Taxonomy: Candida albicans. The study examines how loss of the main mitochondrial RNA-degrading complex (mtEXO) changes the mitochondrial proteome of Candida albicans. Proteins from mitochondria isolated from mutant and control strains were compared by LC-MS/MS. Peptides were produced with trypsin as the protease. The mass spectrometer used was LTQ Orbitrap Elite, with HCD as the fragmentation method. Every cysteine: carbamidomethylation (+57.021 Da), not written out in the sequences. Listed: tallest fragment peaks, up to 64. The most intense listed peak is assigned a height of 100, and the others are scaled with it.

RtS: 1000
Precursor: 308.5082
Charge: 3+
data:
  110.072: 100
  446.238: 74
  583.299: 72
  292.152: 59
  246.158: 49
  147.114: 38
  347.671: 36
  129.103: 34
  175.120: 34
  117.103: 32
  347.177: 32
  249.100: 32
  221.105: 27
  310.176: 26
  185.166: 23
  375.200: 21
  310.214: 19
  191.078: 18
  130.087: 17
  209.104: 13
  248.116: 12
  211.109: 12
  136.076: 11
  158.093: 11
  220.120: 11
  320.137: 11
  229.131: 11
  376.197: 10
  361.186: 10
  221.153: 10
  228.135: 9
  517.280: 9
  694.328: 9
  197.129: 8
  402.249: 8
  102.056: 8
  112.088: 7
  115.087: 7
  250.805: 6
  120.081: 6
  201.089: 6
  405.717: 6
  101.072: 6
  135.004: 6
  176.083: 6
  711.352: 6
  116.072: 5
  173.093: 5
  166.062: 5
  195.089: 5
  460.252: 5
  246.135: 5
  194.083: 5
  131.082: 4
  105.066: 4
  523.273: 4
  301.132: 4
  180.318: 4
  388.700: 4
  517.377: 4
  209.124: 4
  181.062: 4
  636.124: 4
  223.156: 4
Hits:
1. IVQHAEAR | 99%
Theoretical neutral mass: 922.4985 Da
Bonds covered: 7 of 7
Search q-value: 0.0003
From protein: L-lactate dehydrogenase (cytochrome) (CYB2, Q5AKX8)
Species: Candida albicans
Observed mass: 922.503 Da
Residues the ladder does not order: none
Fragment annotation:
101.072,imm Q
102.056,imm E
110.072,imm H
112.088,imm R-NH3
158.093,y(1)-NH3
173.093,int AE-CO
175.120,y(1)
185.166,a(2)
201.089,int AE
209.104,int HA
228.135,int VQ
229.131,y(2)-NH3
246.158,y(2)
292.152,y(5)^2+
347.177,y(6)-H2O^2+
347.671,y(6)-NH3^2+
375.200,y(3)
405.717,y(7)^2+
446.238,y(4)
583.299,y(5)
694.328,y(6)-NH3
711.352,y(6)